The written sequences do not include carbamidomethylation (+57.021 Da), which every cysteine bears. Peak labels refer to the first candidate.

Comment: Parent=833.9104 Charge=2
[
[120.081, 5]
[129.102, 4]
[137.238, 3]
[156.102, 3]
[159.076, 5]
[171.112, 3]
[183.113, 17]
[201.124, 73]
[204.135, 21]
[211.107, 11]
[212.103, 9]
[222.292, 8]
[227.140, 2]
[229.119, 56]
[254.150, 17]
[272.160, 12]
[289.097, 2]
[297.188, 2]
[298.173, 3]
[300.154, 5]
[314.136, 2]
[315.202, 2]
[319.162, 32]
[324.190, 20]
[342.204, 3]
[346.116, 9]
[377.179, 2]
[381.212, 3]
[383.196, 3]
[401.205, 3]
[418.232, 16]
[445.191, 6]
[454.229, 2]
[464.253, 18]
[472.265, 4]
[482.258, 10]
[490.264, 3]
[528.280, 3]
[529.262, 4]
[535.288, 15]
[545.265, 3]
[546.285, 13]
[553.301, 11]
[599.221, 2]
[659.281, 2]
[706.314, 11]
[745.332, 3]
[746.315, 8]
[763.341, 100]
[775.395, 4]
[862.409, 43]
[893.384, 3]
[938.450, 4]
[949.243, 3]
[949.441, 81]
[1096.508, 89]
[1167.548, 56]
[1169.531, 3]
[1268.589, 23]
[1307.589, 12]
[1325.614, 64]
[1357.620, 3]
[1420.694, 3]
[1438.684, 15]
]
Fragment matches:
  120.081 immonium F
  129.102 y1-H2O
  159.076 int. GT
  171.112 int. LG
  201.124 a2
  204.135 y2
  211.107 b2-H2O
  229.119 b2
  254.150 int. LGT-H2O
  272.160 int. LGT
  289.097 int. CQ
  319.162 y3
  324.190 b3-H2O
  342.204 b3
  346.116 int. GCQ
  377.179 int. GTAF
  381.212 b4-H2O
  401.205 y4-NH3
  418.232 y4
  482.258 b5-H2O
  528.280 y5-H2O
  529.262 y5-NH3
  546.285 y5
  553.301 b6-H2O
  706.314 y6
  745.332 y7-H2O
  746.315 y7-NH3
  763.341 y7
  862.409 y8
  949.441 y9
  1096.508 y10
  1167.548 y11
  1268.589 y12
  1325.614 y13
  1420.694 y14-H2O
  1438.684 y14
Likeliest peptide: EVLGTAFSVGCQVDGK
Chance of being right: 99%
Alternatives: none close
Modified residues: only the fixed ones
Calculated monoisotopic mass: 1665.8032 Da
Intensity explained: 85%
Bonds covered: 13 of 15
Protein match: 60S ribosomal protein L12 (BJF96_g9574, A0A2J8F005)
Protein's organism: Verticillium dahliae
Precursor neutral mass: 1665.806 Da

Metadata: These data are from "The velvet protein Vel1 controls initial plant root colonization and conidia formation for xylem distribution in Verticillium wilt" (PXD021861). The sample was taken from Verticillium dahliae JR2. Sample conditions: strain: JR2; material: mycelium; medium: potato dextrose medium; time: 72 h growth; extract: GFP-Trap affinity pull-down. For digestion, trypsin was used. The measurements were made on Q Exactive HF. The peak lists were processed by MaxQuant, which moves fragments of known charge to their 1+ m/z.